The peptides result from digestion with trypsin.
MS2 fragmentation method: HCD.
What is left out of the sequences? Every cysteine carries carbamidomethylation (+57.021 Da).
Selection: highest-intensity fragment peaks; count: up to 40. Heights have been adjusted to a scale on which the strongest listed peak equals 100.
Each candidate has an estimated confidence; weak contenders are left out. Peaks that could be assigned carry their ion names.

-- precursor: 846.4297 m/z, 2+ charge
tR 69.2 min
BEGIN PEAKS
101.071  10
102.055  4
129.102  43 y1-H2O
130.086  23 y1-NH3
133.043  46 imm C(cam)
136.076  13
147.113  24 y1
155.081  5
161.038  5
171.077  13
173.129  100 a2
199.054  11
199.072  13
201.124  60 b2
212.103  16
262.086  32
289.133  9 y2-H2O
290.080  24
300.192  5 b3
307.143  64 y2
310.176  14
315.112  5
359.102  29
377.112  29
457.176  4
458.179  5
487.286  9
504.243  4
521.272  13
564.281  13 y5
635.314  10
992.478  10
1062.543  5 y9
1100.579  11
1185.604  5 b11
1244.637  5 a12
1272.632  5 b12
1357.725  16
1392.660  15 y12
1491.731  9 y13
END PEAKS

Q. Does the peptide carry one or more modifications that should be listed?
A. Negative.

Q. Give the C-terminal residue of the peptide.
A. That is lysine (K).

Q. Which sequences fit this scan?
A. TVVTNDRWGVGSICK
How sure: 0.99
Other candidates: n/a

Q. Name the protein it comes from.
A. Plasma alpha-L-fucosidase (Fuca2, Q99KR8), residues 250 to 264.

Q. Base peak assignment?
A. You are looking at a2 at m/z 173.129, which corresponds to the first 2 residues (TV), charge 1+, minus CO.

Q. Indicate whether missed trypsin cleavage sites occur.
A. n = 1; after R7.